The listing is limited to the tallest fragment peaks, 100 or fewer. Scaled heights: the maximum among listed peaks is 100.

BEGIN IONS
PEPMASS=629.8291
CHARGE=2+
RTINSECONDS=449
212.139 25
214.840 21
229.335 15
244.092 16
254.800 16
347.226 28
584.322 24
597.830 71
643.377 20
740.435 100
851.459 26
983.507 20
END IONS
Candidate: KM(ox)DQPPQAK(lac)K
Chance of being right: 0.35
Other candidates: something else (0.65)
Peak labels: {"212.139": "b2-CH4SO", "244.092": "int. DQ", "347.226": "y2", "597.830": "precursor-CH4SO(2+)", "643.377": "y5", "740.435": "y6", "851.459": "y7-NH3", "983.507": "y8"}

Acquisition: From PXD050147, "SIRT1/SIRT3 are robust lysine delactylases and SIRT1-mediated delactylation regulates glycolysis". The sample derives from Homo sapiens. Experimental condition: strain: HepG2; material: cells; health: hepatoblastoma; genotype: wild type; extract: lysine lactylation peptide enrichment (pan anti-Kla). Digestion enzyme: trypsin. Run on Q Exactive HF, fragmented with HCD.